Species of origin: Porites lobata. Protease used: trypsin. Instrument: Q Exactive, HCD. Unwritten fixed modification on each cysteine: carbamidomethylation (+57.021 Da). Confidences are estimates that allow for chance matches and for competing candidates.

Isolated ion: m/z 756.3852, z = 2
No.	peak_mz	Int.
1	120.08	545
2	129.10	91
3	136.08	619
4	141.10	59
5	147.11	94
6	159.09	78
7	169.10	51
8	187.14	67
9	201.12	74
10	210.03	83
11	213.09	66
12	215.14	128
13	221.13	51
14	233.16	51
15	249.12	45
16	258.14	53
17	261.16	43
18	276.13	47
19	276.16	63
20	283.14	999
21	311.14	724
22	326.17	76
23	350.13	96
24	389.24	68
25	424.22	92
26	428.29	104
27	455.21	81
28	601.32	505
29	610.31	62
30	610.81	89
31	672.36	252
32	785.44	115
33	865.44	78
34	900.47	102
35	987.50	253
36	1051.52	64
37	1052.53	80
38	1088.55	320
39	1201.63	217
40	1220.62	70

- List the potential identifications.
  YFLTSDIAPDIEK
P(correct): 99%

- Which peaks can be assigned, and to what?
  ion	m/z
immonium F	120.08
y1-H2O	129.10
immonium Y	136.08
internal AP-CO	141.10
y1	147.11
internal AP	169.10
internal LT-CO	187.14
internal PD	213.09
internal LT	215.14
internal FL-CO	233.16
y2-H2O	258.14
internal FL	261.16
y2	276.16
a2	283.14
b2	311.14
internal PDI	326.17
y3	389.24
b3	424.22
internal PDIE	455.21
y5	601.32
y6	672.36
y7	785.44
y8	900.47
y9	987.50
y10	1088.55
y11	1201.63

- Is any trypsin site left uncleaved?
  There are none.